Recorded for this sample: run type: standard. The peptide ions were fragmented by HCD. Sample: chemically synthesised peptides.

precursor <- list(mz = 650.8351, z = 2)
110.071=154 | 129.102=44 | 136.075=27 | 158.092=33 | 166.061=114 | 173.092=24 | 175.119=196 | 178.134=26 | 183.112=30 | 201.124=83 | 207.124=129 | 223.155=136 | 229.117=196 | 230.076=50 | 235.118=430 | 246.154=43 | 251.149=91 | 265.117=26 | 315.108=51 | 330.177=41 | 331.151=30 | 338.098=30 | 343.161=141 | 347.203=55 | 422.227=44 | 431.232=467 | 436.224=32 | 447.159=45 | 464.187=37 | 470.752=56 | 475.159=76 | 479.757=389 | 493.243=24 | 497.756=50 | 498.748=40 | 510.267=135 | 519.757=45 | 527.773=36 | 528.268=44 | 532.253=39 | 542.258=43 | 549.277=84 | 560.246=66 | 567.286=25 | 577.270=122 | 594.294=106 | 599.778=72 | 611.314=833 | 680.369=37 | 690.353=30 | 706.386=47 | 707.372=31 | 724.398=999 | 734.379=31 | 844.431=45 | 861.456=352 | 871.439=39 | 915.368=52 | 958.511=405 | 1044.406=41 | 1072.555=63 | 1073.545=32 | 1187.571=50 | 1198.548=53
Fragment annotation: 724.398 (y6); 611.314 (y5); 431.232 (y7^2); 235.118 (int. PH); 958.511 (y8); 479.757 (y8^2); 861.456 (y7); 229.117 (b2); 175.119 (y1); 110.071 (imm H); 343.161 (b3); 223.155 (int. HI-28); 510.267 (y4); 207.124 (int. PH-28); 577.270 (b5); 594.294 (y10^2); 251.149 (int. HI); 549.277 (a5); 201.124 (a2); 560.246 (b5-17); 1072.555 (y9); 470.752 (y8-18^2); 347.203 (y3); 1187.571 (y10); 230.076 (int. DN); 706.386 (y6-18); 844.431 (y7-17); 422.227 (y7-18^2); 246.154 (y2); 330.177 (y3-17); 464.187 (int. DNPH); 527.773 (y9-18^2); 158.092 (y1-17); 707.372 (y6-17); 690.353 (b6); 136.075 (imm Y); 265.117 (int. TY); 493.243 (y4-17); 173.092 (int. TA)
Assignment: IDNPHITYTAR 0.99
Mods: none | Elemental formula: C57H89N17O18 | Theoretical neutral mass: 1299.6571 Da | Explained intensity: 85% | Cleavages seen: 10 of 10 | Neutral mass: 1299.656 Da